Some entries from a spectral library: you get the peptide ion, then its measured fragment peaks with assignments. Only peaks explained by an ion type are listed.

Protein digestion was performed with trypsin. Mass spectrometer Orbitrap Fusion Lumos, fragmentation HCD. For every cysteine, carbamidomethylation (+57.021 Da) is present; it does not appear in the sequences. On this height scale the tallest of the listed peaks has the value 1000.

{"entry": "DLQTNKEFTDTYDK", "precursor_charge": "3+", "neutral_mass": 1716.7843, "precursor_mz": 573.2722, "mz_values": [101.071,120.082,129.103,130.087,136.077,147.114,201.125,229.119,262.142,425.206,526.256,641.281,681.326,736.345,736.840,742.331,829.420,889.402,1018.450], "intensity_values": [56,187,261,91,163,235,1000,157,192,102,226,170,79,158,196,236,87,235,220], "assignment": ["immonium Q","immonium F","y1-H2O","y1-NH3","immonium Y","y1","a2","b2","y2","y3","y4","y5","y11++","y12-H2O++","y12-NH3++","y6","b7","y7","y8"]}
Match confidence: very strong, 99%

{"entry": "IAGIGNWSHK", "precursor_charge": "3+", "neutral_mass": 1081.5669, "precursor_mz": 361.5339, "mz_values": [110.072,129.066,129.104,130.088,143.119,147.114,157.135,159.093,171.114,177.103,185.131,225.100,266.163,284.175,371.206,557.287,671.332,710.345,711.330,728.355], "intensity_values": [192,88,402,183,893,323,328,269,180,166,135,320,261,402,298,240,117,119,173,1000], "assignment": ["immonium H","internal AG","y1-H2O","y1-NH3","internal GI-CO","y1","a2","immonium W","internal GI","y3-H2O++","b2","internal SH","y2-H2O","y2","y3","y4","y5","y6-H2O","y6-NH3","y6"]}
Match confidence: very strong, 99%

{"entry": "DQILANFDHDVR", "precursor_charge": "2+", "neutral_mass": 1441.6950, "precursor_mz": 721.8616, "mz_values": [110.072,120.082,175.121,199.182,216.100,226.085,227.070,227.177,244.095,274.190,340.153,357.180,389.218,451.717,470.264,487.230,526.278,543.777,600.317,641.312,788.380,885.398,902.418,956.438,973.456,1086.540,1169.531,1199.637], "intensity_values": [38,44,108,60,40,53,95,59,1000,478,31,352,50,35,59,50,296,68,42,90,120,60,320,68,664,580,47,181], "assignment": ["immonium H","immonium F","y1","internal IL-CO","a2","b2-H2O","b2-NH3","internal IL","b2","y2","b3-NH3","b3","y3","y7++","b4","y8++","y4","y9++","y10++","y5","y6","y7-NH3","y7","y8-NH3","y8","y9","b10","y10"]}
Match confidence: very strong, 99%

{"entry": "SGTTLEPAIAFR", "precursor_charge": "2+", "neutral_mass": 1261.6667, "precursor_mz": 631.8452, "mz_values": [120.082,175.121,187.145,197.129,215.140,329.147,393.228,674.404,785.437,803.448,916.533,1017.585], "intensity_values": [246,172,85,127,82,115,72,1000,103,500,357,140], "assignment": ["immonium F","y1","internal TL-CO","internal TL-H2O","internal TL","b4-H2O","y3","y6","y7-H2O","y7","y8","y9"]}
Match confidence: very strong, 99%

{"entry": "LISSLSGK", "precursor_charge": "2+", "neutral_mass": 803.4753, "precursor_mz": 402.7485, "mz_values": [129.103,130.086,147.114,186.125,199.182,201.124,204.136,227.176,270.148,288.157,291.168,375.189,491.285,560.307,578.319,691.407], "intensity_values": [461,106,244,95,1000,110,306,99,208,69,656,52,113,79,826,215], "assignment": ["y1-H2O","y1-NH3","y1","y2-H2O","a2","internal IS","y2","b2","internal ISS-H2O","internal ISS","y3","internal SSLS","y5","y6-H2O","y6","y7"]}
Match confidence: very strong, 99%